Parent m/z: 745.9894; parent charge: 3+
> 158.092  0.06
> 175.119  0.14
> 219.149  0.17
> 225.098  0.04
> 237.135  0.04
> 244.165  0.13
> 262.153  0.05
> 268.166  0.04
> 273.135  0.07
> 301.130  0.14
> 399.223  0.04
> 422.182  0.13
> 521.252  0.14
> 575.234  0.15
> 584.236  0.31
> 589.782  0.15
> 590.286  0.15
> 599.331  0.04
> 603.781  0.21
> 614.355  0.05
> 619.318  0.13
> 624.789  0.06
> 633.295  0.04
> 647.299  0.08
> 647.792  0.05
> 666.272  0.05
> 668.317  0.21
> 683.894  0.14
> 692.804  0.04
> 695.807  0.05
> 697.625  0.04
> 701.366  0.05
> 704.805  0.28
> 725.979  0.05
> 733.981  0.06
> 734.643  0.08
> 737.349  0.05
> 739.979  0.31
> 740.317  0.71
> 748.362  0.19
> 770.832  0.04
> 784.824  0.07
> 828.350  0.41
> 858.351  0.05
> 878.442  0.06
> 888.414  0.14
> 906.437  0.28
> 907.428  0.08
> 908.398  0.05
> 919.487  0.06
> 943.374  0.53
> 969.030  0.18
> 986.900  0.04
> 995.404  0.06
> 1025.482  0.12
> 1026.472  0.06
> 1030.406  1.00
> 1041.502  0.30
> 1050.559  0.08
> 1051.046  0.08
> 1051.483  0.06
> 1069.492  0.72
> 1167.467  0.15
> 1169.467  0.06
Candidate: FVTRDEGTYHSDC[Carbamidomethyl]FVC[Carbamidomethyl]SR
Confidence: very strong, 99%
Mods: carbamidomethylation on C13 and carbamidomethylation on C16
Calculated monoisotopic mass: 2234.9473 Da
Share of listed intensity explained: 77%
Bonds covered: 13 of 17
Protein: LIM zinc-binding domain-containing protein (NEMVEDRAFT_v1g127058, A7SQ31)
Peaks accounted for: [(1030.406, "y8"), (1069.492, "b9"), (740.317, "precursor-NH3+++"), (943.374, "y7"), (828.350, "y6"), (584.236, "y9++"), (739.979, "precursor-H2O+++"), (1041.502, "a9"), (906.437, "b8"), (704.805, "b12++"), (603.781, "b10++"), (668.317, "y5"), (748.362, "b6"), (219.149, "a2"), (575.234, "y9-H2O++"), (1167.467, "y9"), (175.119, "y1"), (888.414, "b8-H2O"), (301.130, "internal-YH"), (521.252, "y4"), (422.182, "y3"), (619.318, "b5"), (647.299, "b11++"), (784.824, "b13++"), (273.135, "internal-YH-CO"), (158.092, "y1-NH3"), (995.404, "y16++"), (1051.483, "b9-H2O"), (695.807, "b12-H2O++"), (858.351, "b14++"), (262.153, "y2"), (986.900, "y16-NH3++"), (225.098, "internal-HS")]

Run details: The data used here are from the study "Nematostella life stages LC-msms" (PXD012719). Sample species: Nematostella vectensis. For digestion, trypsin was used. Instrument: Q Exactive; fragmentation: HCD.